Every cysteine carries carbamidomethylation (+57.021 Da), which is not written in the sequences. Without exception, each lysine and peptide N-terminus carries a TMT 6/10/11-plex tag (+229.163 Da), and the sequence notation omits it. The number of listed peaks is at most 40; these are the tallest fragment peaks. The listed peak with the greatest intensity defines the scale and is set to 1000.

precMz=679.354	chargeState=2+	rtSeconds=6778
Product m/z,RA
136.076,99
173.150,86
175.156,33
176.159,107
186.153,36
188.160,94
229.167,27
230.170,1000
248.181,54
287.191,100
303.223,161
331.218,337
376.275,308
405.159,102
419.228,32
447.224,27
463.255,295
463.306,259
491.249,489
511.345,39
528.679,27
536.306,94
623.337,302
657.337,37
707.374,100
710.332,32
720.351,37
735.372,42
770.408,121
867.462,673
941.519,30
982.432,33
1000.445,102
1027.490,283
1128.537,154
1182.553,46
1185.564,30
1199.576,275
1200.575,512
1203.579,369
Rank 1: TCPFCSK (0.99)
Molecular formula: C53[13C]8H98N12[15N]2O16S2; Theoretical neutral mass: 1356.6936 Da; Bonds covered: 6 of 6; Protein: Prostaglandin E synthase 2 (PTGES2, Q9H7Z7); Order not fixed by the main ion series: none
Interpreted peaks: 230.170 (intact tag), 303.223 (a1), 331.218 (b1), 376.275 (y1), 405.159 (CPF internal), 463.255 (a2), 463.306 (y2), 491.249 (b2), 623.337 (y3), 707.374 (a4), 735.372 (b4), 770.408 (y4), 867.462 (y5), 982.432 (b6), 1027.490 (y6)

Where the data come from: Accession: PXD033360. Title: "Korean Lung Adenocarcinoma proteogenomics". Derived from Homo sapiens. Recorded for this sample: material: lung tissue; clinical group: never-smoker lung adenocarcinoma without EGFR or ALK alteration; extract: tryptic peptides, high-pH reversed-phase fraction, global proteome; fraction: 12. Digestion enzyme: trypsin. How were the spectra acquired? On Q Exactive, using HCD.